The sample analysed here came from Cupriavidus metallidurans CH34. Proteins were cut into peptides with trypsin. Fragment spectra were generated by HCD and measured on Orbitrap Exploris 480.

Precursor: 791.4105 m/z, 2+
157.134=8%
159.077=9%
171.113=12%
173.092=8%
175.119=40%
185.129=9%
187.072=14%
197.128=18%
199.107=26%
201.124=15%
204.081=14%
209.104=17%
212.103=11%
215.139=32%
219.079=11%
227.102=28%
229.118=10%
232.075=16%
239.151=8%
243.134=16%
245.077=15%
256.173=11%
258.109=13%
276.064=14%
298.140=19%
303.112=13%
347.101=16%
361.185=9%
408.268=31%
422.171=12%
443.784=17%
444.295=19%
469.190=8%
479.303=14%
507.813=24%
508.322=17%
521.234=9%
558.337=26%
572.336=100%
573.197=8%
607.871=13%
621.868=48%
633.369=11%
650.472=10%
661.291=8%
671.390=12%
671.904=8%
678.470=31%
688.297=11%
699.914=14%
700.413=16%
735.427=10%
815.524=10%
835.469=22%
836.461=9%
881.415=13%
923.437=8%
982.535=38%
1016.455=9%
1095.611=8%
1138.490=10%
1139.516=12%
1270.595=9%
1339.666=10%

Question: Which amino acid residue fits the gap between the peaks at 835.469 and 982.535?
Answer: The spacing of 147.066 matches phenylalanine (F), whose residue mass is 147.068.

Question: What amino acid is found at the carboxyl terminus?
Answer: Residue: arginine (R).

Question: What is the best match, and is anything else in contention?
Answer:
- EIEDIFTTPLFTR [near certain]

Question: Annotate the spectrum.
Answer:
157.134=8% ?
159.077=9% ?
171.113=12% ?
173.092=8% ?
175.119=40% y1
185.129=9% ?
187.072=14% ?
197.128=18% ?
199.107=26% ?
201.124=15% ?
204.081=14% ?
209.104=17% ?
212.103=11% ?
215.139=32% a2
219.079=11% ?
227.102=28% ?
229.118=10% ?
232.075=16% ?
239.151=8% ?
243.134=16% b2
245.077=15% ?
256.173=11% ?
258.109=13% ?
276.064=14% ?
298.140=19% ?
303.112=13% ?
347.101=16% ?
361.185=9% ?
408.268=31% ?
422.171=12% ?
443.784=17% ?
444.295=19% ?
469.190=8% b4-H2O
479.303=14% ?
507.813=24% ?
508.322=17% ?
521.234=9% ?
558.337=26% ?
572.336=100% ?
573.197=8% ?
607.871=13% ?
621.868=48% ?
633.369=11% y5
650.472=10% ?
661.291=8% ?
671.390=12% ?
671.904=8% ?
678.470=31% ?
688.297=11% ?
699.914=14% ?
700.413=16% ?
735.427=10% ?
815.524=10% ?
835.469=22% y7
836.461=9% ?
881.415=13% ?
923.437=8% ?
982.535=38% y8
1016.455=9% ?
1095.611=8% y9
1138.490=10% ?
1139.516=12% ?
1270.595=9% ?
1339.666=10% y11